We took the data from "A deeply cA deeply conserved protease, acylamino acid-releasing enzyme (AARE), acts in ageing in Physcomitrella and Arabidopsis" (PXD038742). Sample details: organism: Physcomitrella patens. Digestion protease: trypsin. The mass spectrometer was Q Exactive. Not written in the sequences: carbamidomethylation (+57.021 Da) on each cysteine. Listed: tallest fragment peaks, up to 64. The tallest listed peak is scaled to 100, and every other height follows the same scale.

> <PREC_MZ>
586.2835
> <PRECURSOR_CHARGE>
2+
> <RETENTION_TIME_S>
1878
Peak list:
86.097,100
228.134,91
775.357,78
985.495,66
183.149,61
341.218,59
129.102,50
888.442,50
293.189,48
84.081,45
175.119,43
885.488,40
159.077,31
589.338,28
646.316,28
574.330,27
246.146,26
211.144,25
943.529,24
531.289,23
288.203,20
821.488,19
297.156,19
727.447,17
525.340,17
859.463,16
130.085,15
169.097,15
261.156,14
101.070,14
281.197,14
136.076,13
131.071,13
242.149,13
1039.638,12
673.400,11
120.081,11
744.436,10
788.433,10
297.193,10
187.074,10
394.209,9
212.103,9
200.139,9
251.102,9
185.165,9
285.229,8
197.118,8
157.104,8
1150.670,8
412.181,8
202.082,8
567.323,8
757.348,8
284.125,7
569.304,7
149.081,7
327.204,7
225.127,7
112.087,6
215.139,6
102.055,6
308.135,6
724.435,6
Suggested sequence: DAPLEDNELR
Confidence in the match: high, 99%
Modified residues: none; Elemental formula: C48H78N14O20; Theoretical neutral mass: 1170.5517 Da; Backbone bonds with an ion: 7 of 9; From protein: acetyl-CoA carboxytransferase (LOC112272799, A9THW1); Location: 423-432; Neutral mass: 1170.552 Da
Fragment assignments:
mz,ion
175.119,y1
288.203,y2
531.289,y4
646.316,y5
775.357,y6
888.442,y7
985.495,y8
187.074,b2
284.125,b3
757.348,y6-18
159.077,a2
86.097,imm. L/I
102.055,imm. E
112.087,imm. R-17